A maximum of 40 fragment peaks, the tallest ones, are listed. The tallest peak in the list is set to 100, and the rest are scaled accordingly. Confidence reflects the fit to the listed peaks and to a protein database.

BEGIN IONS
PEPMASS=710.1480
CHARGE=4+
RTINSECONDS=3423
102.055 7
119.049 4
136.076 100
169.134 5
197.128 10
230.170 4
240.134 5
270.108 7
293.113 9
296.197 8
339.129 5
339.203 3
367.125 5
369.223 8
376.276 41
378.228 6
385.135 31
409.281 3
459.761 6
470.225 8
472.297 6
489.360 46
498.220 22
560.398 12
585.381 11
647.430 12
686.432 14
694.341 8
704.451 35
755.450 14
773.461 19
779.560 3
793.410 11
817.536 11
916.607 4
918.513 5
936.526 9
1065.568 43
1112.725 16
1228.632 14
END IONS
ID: (+229.16)-ELLTSYEYPGDDIPVVLGSALK(+229.16)
ID confidence: confident, 99%
Modifications: a TMT 6/10/11-plex tag on the N-terminus and a TMT 6/10/11-plex tag on K22 | Molecular formula: C125[13C]8H211N25[15N]2O40 | Theoretical neutral mass: 2836.5516 Da | Error: +4.0 ppm | Explained intensity: 88% | Protein: Elongation factor Tu (tuf, A0ABX6NCX7) | Residues: 156-177 | Neutral mass: 2836.563 Da
Labelled peaks: 136.076 imm. Y, 489.360 y2, 1065.568 b7, 376.276 y1, 704.451 y5, 385.135 PGDD internal, 498.220 PGDDI internal, 773.461 b5, 1112.725 y9, 686.432 b4, 1228.632 b8, 755.450 b5-18, 647.430 y4, 560.398 y3, 817.536 y6, 585.381 b3, 197.128 PV internal, 936.526 b6, 293.113 YE internal, 296.197 PVV internal, 270.108 PGD internal, 102.055 imm. E, 472.297 b2, 918.513 b6-18, 169.134 PV-28 internal, 916.607 y7, 230.170 cleaved tag, 409.281 IPVV internal

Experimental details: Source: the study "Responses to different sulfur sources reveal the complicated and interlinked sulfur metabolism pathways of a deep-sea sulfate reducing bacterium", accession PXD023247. The material is from Oceanidesulfovibrio marinus. Conditions of this sample: run type: fraction series; strain: CS1; material: cells. Digestion protease: trypsin. The measurements used Q Exactive Plus as the mass spectrometer and HCD for fragmentation.